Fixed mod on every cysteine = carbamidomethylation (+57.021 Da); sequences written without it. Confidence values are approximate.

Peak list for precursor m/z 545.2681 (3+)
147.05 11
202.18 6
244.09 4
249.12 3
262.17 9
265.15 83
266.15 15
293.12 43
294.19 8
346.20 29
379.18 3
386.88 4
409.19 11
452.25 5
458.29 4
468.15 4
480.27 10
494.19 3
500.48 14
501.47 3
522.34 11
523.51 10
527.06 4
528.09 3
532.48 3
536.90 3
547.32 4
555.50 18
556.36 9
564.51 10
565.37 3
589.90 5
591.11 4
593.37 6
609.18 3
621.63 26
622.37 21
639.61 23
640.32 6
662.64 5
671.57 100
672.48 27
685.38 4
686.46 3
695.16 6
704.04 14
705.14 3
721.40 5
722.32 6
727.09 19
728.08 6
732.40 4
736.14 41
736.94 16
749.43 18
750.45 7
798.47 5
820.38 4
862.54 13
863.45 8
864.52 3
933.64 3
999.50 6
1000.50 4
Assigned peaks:
147.05  y1
262.17  y2
409.19  y3
522.34  y4
749.43  y6
862.54  y7
999.50  y8
500.48  y8^2
564.51  y9^2
671.57  y11^2
736.14  y12^2
293.12  b2
386.88  b6^2
732.40  y6-17
555.50  y9-18^2
727.09  y12-18^2
265.15  a2
750.45  y6 M+1
863.45  y7 M+1
1000.50  y8 M+1
Proposed sequence: YEVDQHIQVLM[Oxidation]DK, 0.99
Formula: C71H112N18O24S
Intensity explained: 56%
Bonds covered: 10 of 12
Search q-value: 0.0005
Neutral mass: 1632.782 Da

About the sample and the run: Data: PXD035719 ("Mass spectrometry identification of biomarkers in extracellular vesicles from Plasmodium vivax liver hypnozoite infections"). Recorded for this sample: material: plasma extracellular vesicles. Peptides were produced with trypsin as the protease. Spectra were recorded on Orbitrap Fusion Lumos using HCD fragmentation. Low-resolution MS/MS; allow 0.5 m/z on fragment masses.